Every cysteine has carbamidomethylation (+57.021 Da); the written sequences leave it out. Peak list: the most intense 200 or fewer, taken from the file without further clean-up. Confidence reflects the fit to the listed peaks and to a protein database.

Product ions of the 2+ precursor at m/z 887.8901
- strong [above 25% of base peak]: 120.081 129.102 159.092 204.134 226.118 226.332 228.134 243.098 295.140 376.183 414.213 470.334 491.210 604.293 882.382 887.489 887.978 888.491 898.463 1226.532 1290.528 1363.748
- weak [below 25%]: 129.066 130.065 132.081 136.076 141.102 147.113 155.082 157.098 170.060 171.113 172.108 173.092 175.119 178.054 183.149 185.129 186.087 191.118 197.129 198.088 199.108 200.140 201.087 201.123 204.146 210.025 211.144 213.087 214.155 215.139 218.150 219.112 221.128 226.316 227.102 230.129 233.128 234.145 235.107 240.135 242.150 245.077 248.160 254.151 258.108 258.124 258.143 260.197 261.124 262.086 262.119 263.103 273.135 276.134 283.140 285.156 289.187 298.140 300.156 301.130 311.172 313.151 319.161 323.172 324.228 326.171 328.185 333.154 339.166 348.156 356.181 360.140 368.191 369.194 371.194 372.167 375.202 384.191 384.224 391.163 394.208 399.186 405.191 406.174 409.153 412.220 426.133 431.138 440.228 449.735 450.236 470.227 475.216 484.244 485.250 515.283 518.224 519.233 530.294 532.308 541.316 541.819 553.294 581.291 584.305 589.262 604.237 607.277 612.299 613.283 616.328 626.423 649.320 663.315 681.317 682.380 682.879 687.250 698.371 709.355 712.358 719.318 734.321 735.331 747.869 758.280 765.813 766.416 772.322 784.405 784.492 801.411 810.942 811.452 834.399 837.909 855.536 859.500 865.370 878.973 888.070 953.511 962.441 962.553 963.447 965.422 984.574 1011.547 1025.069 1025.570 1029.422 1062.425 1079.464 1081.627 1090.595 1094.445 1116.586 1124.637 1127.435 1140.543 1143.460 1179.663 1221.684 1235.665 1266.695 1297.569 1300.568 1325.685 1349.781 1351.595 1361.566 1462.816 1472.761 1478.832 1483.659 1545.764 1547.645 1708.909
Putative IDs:
- LNWAFNM(+15.99)YDLDGDGK: confident, 99%
Modified residues: oxidation on M7
Molecular formula: C79H111N19O26S
Calculated monoisotopic mass: 1773.7668 Da
Backbone bonds with an ion: 13 of 14
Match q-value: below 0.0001
Protein's organism: Rattus norvegicus
Stretches of unproven order: L1-N2
Fragment annotation:
147.113 → y1
204.134 → y2
319.161 → y3
376.183 → y4
491.210 → y5
604.293 → y6
719.318 → y7
882.382 → y8
1029.422 → y9
1143.460 → y10
1290.528 → y11
1361.566 → y12
1547.645 → y13
228.134 → b2
414.213 → b3
485.250 → b4
129.102 → y1-H2O
965.422 → y9-CH4SO
1079.464 → y10-CH4SO
1226.532 → y11-CH4SO
1297.569 → y12-CH4SO
765.813 → y13-NH3++
200.140 → a2
333.154 → int AFN
372.167 → int NWA
405.191 → int WAF
409.153 → int FNM(+15.99)
426.133 → int M(+15.99)YD
519.233 → int NWAF
120.081 → immonium F
136.076 → immonium Y
159.092 → immonium W
Probably co-isolated: VEPYSSTAQVQFDEPEATGGVPILK/3 at m/z 888.11, with y2 260.197, b3 326.171, y4 470.334, y6 626.423, y8 784.492, b9 963.447, y10 984.574, y11 1081.627, y13 1325.685, y14 1472.761

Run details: Sample origin: Rattus norvegicus. The sample: strain: Brown Norway; material: visual cortex. Digest: trypsin. MS used: Orbitrap Exploris 480.